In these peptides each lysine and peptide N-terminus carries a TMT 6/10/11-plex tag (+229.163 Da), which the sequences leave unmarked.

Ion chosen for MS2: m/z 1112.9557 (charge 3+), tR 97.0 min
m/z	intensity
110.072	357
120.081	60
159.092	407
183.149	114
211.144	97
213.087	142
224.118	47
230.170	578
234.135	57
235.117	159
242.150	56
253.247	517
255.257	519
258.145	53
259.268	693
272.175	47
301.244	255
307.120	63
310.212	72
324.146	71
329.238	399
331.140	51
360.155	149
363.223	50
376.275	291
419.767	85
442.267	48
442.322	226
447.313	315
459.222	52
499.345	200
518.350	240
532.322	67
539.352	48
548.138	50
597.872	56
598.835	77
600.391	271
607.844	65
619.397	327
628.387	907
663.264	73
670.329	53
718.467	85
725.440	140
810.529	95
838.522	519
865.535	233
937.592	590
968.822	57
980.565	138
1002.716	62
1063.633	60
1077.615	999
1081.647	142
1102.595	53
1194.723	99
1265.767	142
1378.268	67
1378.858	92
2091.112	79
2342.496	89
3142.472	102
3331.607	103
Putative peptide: VIGEPIVSGLALDGSWLWHPDFVTAAK
Assignment confidence: firm
Modified residues: only the fixed ones; Elemental formula: C152[13C]8H244N34[15N]2O41; Error: +3.9 ppm; Explained intensity: 75%; Protein: dihydropyrimidinase (KIW84_020585, A0A9D4Y6S0); Location: 314-340; Protein's organism: Pisum sativum
Fragment assignments: 376.275 = y1, 447.313 = y2, 518.350 = y3, 619.397 = y4, 718.467 = y5, 865.535 = y6, 980.565 = y7, 1077.615 = y8, 607.844 = y9++, 329.238 = b1, 442.322 = b2, 499.345 = b3, 628.387 = b4, 725.440 = b5, 838.522 = b6, 937.592 = b7, 1081.647 = b9, 1194.723 = b10, 1265.767 = b11, 1378.858 = b12, 598.835 = y9-H2O++, 1063.633 = b9-H2O, 301.244 = a1, 600.391 = a4, 810.529 = a6, 183.149 = internal PI-CO, 211.144 = internal PI, 213.087 = internal PD, 235.117 = internal HP, 242.150 = internal GLA, 258.145 = internal SGL, 310.212 = internal PIV, 324.146 = internal WH, 331.140 = internal GSW, 360.155 = internal PDF, 459.222 = internal PDFV, 110.072 = H immonium, 120.081 = F immonium, 159.092 = W immonium, 230.170 = intact tag

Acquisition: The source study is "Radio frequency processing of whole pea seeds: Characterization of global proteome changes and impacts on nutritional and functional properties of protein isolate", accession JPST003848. Sample species: Lathyrus oleraceus subsp. oleraceus. The sample: material: seed protein isolate. The proteins underwent trypsin digestion. Acquired on Q Exactive.